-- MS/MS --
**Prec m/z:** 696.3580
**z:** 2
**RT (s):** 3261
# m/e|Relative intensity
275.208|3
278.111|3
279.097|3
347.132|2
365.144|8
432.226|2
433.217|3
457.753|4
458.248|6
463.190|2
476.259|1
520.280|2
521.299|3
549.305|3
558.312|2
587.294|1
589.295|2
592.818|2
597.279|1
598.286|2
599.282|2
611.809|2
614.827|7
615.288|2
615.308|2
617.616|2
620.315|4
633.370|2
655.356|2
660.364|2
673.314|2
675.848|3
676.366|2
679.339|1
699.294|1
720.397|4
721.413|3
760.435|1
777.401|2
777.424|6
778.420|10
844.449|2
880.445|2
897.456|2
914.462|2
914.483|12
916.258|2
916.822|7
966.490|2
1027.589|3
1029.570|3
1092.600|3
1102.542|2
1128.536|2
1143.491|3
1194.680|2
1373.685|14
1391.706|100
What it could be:
* YNSIHGSIFTPR	0.99
Formula: C63H94N18O18
Error: +1.5 ppm
Explained intensity: 58%
Bond coverage: 8 of 11
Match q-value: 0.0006
Measured neutral mass: 1390.701 Da
Peptide ends: one end was not made by the enzyme
Matched peaks:
| m/z | ion |
|---|---|
| 278.111 | b2 |
| 347.132 | b3-H2O |
| 365.144 | b3 |
| 457.753 | y8^2 |
| 520.280 | y4 |
| 587.294 | a5 |
| 597.279 | b5-H2O |
| 614.827 | y11^2 |
| 615.288 | b5 |
| 633.370 | y5 |
| 720.397 | y6 |
| 777.424 | y7 |
| 897.456 | y8-NH3 |
| 914.483 | y8 |
| 1027.589 | y9 |
| 1102.542 | b10-H2O |
| 1391.706 | precursor |

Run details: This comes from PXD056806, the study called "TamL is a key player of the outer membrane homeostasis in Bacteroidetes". The sample was sourced from Flavobacterium johnsoniae. Recorded for this sample: medium: CYE medium. The peptides come from proteins digested with trypsin. Analysis was carried out on timsTOF Pro.